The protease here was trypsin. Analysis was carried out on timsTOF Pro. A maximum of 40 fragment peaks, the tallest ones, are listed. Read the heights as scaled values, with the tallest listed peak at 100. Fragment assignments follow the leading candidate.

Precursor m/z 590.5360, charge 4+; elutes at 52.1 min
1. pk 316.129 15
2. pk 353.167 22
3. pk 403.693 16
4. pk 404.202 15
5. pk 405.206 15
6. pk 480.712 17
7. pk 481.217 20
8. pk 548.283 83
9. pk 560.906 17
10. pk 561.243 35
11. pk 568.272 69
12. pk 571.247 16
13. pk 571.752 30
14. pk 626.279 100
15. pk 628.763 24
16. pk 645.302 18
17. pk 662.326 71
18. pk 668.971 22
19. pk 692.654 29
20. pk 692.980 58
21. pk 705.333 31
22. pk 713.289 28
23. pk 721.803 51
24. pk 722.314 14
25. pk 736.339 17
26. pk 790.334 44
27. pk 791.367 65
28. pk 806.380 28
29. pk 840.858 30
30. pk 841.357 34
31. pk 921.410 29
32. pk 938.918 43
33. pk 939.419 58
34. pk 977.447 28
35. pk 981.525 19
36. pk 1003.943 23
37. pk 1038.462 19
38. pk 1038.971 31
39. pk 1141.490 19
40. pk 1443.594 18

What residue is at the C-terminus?
Arginine, i.e. R.

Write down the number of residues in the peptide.
21 residues long.

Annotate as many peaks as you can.
405.206	y3+
568.272	y4+
705.333	y5+
353.167	y5++
806.380	y6+
403.693	y6++
921.410	y7+
1141.490	y9+
571.247	y9++
628.763	y10++
721.803	y11++
790.334	y12++
840.858	y13++
560.906	y13+++
938.918	y15++
626.279	y15+++
668.971	y17+++
1038.462	y18++
692.654	y18+++
713.289	y11-NH3++
736.339	int. PVTHWD
841.357	y13++ M+1
939.419	y15++ M+1
1038.971	y18++ M+1

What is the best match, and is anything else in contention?
  LGIAGAPVTHWDGYDTHYTER [99%]

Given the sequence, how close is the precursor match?
The calculated m/z equals 590.5330; accordingly, the error equals +5.1 ppm.

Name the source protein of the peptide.
Uncharacterized protein (XAT740_LOCUS44858, A0A815YW94, Adineta ricciae), residues 658 to 678 (other genes whose proteins hold it: 15).